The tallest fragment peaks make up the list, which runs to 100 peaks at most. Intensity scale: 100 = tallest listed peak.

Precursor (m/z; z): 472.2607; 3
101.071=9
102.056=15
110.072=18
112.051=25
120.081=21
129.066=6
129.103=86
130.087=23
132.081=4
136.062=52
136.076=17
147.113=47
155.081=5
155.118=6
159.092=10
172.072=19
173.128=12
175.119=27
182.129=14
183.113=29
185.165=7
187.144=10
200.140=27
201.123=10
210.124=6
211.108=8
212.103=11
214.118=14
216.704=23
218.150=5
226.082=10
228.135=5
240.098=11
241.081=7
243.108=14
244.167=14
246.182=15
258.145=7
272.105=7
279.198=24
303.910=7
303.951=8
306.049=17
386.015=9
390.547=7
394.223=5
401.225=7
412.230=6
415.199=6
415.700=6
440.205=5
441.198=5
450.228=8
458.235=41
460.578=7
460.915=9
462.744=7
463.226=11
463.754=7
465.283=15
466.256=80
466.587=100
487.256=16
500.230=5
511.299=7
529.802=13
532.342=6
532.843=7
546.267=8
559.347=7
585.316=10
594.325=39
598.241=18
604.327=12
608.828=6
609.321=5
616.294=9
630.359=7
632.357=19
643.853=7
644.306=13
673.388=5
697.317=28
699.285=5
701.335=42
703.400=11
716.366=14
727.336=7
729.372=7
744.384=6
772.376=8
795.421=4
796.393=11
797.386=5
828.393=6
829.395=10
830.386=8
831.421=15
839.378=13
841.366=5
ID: QVEEKEDLLRR
Probability correct: 99%
Modifications: none
Calculated monoisotopic mass: 1413.7576 Da
Precursor mass error: +1.9 ppm
Share of listed intensity explained: 27%
Cleavages seen: 6 of 10
Protein: Swi5-dependent recombination DNA repair protein 1 homolog (Sfr1, Q8BP27)
Protein positions: 235-245
Organism: Mus musculus
Order not shown by the fragments: K5-D7, L8-R10
Ions assigned: a1 (101.071), immonium E (102.056), y1 (175.119), a2 (200.140), b2-H2O (210.124), b2-NH3 (211.108), b2 (228.135), y4++ (279.198), y7++ (465.283), precursor-H2O+++ (466.256), precursor-NH3+++ (466.587), y8++ (529.802), y9-H2O++ (585.316), y9++ (594.325), y10++ (643.853), b7-NH3 (841.366)

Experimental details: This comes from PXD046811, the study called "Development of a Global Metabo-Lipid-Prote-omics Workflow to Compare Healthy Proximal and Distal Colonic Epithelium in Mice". The sample was obtained from Mus musculus. The protease used was trypsin. Spectra were acquired by HCD fragmentation; the instrument was Q Exactive HF-X.